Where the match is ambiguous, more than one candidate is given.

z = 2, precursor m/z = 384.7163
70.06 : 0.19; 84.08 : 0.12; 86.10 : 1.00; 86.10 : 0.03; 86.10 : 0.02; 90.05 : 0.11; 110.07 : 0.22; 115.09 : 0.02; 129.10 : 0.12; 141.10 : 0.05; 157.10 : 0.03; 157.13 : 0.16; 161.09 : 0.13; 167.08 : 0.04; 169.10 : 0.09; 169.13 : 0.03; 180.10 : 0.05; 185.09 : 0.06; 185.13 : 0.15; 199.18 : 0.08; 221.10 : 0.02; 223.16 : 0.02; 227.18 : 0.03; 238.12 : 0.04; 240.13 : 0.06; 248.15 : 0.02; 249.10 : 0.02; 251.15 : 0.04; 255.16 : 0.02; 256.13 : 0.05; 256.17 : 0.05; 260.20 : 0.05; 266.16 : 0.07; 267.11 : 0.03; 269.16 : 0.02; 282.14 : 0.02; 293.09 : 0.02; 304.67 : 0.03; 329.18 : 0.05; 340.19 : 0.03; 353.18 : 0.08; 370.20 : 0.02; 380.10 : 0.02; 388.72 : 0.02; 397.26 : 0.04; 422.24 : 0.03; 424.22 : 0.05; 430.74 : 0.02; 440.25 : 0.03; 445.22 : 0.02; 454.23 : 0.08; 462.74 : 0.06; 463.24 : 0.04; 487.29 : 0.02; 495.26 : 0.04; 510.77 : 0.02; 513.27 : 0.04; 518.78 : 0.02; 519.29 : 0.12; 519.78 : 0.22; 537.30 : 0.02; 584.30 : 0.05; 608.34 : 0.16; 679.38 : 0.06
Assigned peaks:
m/z 90.05: y1+
m/z 161.09: y2+
m/z 329.18: y4+
m/z 513.27: y6+
m/z 584.30: y7+
m/z 185.13: b2+
m/z 256.17: b3+
m/z 440.25: b5+
m/z 537.30: b6+
m/z 608.34: b7+
m/z 679.38: b8+
m/z 495.26: y6-H2O+
m/z 422.24: b5-H2O+
m/z 157.13: a2+
m/z 141.10: int. AP-CO
m/z 157.10: int. PS-CO
m/z 167.08: int. PS-H2O
m/z 169.10: int. AP
m/z 185.09: int. PS
m/z 238.12: int. APS-H2O
m/z 240.13: int. PAA
m/z 256.13: int. APS
m/z 282.14: int. PSP
m/z 353.18: int. APSP
m/z 424.22: int. PSPAA
m/z 70.06: immonium P
m/z 86.10: immonium L/I
Possible sequences:
* ALAPSPAAA 99%
Elemental formula: C34H57N9O11
Bonds covered: 6 of 8
Protein's organism: Homo sapiens
Observed mass: 767.418 Da
Residues the ladder does not order: A1-L2, P4-S5

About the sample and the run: Sampled organism(s): Homo sapiens. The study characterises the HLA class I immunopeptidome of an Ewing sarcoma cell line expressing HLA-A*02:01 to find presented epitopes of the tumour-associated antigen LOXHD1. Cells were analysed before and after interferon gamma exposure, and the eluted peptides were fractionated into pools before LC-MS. Recorded for this sample: run type: fraction series; strain: SK-N-MC expressing HLA-A*02:01; material: cells; health: Ewing sarcoma; treatment: interferon gamma; dose: 100 IU/mL; time: 24 h; extract: HLA class I peptides (bb7.2 immunoprecipitation); fraction: 10. No protease digestion was performed before the peptides were measured. Spectra were acquired by HCD fragmentation; the instrument was Orbitrap Fusion.